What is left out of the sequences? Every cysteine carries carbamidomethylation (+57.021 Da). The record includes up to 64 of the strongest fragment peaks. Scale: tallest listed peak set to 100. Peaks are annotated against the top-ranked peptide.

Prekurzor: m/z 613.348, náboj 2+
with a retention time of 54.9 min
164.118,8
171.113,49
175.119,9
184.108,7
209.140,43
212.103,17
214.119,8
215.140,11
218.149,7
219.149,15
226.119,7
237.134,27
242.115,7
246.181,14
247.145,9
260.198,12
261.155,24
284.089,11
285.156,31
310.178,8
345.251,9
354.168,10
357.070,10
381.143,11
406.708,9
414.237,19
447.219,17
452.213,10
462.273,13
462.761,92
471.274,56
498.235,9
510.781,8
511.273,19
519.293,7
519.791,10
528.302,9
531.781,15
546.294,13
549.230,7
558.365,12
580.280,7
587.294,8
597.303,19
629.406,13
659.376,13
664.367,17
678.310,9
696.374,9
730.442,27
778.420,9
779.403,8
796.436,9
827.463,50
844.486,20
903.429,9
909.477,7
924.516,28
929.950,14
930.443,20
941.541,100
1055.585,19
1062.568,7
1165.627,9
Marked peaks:
y9	941.541
y9-NH3 2+	462.761
y9 2+	471.274
y8-NH3	827.463
b2	171.113
b3	285.156
y9-NH3	924.516
y7	730.442
y8	844.486
y10	1055.585
b6	597.303
y8-NH3 2+	414.237
int(NP)	212.103
y2	246.181
y9-H2O 2+	462.273
y6	629.406
y5	558.365
y10-NH3 2+	519.791
y3	345.251
y10 2+	528.302
int(VN)	214.119
b11-NH3	1062.568
y10-H2O 2+	519.293
int(NP-CO)	184.108
b6-NH3	580.280
First choice: AVNPNTANVVVK - 99%
Molecular formula: C53H92N16O17 | Calculated mass: 1224.6826 Da | Explained intensity: 57% | Backbone bonds with an ion: 8 of 11 | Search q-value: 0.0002 | Protein match: Uncharacterized protein aq_142 (aq_142, O66537) | Residues: 99-110 | Peptide ends: one end was not made by the enzyme

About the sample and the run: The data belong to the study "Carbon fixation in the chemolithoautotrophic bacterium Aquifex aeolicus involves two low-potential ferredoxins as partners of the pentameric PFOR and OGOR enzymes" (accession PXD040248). Organism(s): Aquifex aeolicus. Conditions of this sample: strain: VF5; material: cells; medium: SME mineral medium with thiosulfate under H2/CO2; time: late exponential phase; extract: total protein extract (5% SDS), S-Trap digestion. The protease used was trypsin. The measurements used Q Exactive as the mass spectrometer and HCD for fragmentation.